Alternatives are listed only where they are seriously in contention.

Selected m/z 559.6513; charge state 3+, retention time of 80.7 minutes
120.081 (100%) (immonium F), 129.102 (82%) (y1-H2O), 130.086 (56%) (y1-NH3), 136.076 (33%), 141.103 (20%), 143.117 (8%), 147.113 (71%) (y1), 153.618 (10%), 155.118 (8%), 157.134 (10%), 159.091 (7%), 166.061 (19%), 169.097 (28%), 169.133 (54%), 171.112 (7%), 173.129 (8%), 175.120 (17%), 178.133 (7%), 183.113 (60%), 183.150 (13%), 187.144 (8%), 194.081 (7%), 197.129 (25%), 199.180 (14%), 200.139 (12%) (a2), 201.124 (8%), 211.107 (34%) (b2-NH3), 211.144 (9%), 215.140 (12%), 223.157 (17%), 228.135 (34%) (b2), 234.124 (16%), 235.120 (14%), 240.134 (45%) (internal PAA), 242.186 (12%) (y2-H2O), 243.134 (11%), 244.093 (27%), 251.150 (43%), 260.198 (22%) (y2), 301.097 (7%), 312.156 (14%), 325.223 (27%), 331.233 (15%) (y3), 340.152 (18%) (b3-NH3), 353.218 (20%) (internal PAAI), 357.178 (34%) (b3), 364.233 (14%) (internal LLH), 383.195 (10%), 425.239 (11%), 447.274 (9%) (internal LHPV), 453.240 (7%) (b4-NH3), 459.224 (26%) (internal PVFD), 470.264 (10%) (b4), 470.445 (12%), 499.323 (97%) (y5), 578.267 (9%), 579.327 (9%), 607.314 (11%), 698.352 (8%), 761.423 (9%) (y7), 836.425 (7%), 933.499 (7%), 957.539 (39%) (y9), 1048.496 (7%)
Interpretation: LNELLHPVFDPAAIK
Chance of being right: 99%
Explained intensity: 54%
Cleavages seen: 9 of 14
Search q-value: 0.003
Measured neutral mass: 1675.932 Da
Order not shown by the fragments: L1-N2, L5-H6, P7-V8, F9-D10, P11-A12

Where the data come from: Experimental condition: organism: wastewater treatment plant microbial community; extract: total protein, tryptic peptides. Proteins were digested with trypsin. The spectra come from Q Exactive Plus, and fragmentation was by HCD.